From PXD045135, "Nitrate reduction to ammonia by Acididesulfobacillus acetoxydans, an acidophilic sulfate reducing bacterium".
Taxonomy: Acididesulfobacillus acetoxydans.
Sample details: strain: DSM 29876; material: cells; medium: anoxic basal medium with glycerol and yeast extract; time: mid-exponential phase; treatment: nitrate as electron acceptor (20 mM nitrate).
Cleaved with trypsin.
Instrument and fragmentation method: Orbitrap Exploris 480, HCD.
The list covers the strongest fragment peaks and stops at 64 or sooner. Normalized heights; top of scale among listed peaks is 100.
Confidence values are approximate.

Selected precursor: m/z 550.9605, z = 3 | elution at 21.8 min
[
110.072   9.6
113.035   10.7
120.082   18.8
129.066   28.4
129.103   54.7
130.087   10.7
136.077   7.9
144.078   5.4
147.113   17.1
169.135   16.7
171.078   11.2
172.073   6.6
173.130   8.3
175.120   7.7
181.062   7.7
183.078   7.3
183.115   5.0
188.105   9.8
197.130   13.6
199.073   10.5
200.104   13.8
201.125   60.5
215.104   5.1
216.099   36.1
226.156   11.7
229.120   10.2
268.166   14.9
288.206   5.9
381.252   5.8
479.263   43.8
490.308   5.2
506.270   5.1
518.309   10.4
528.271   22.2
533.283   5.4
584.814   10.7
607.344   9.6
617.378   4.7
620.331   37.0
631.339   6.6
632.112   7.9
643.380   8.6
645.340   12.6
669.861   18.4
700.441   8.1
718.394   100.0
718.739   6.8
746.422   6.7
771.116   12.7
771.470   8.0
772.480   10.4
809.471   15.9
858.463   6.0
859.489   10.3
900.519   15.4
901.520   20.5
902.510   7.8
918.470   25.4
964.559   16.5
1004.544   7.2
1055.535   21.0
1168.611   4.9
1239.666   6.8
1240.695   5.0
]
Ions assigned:
m/z 110.072: immonium H
m/z 129.103: y1-H2O
m/z 130.087: y1-NH3
m/z 147.113: y1
m/z 188.105: a2
m/z 199.073: b2-NH3
m/z 216.099: b2
m/z 268.166: internal-PVA
m/z 381.252: internal-PVAL
m/z 479.263: y13(3+)
m/z 518.309: internal-PVALH
m/z 528.271: y9(2+)
m/z 584.814: y10(2+)
m/z 617.378: y5
m/z 620.331: y11(2+)
m/z 669.861: y12(2+)
m/z 718.394: y13(2+)
m/z 746.422: y6
m/z 918.470: y8
m/z 1055.535: y9
m/z 1168.611: y10
m/z 1239.666: y11
Best match: TNPVALHGDEKGWVK, firm
Modifications: none
Formula: C74H115N21O22
Precursor error: +4.3 ppm
Protein match: Ferredoxin-NADP+ reductase (DEACI_2509, A0A8S0VXP4)
Location: 339-353
Organism: Acididesulfobacillus acetoxydans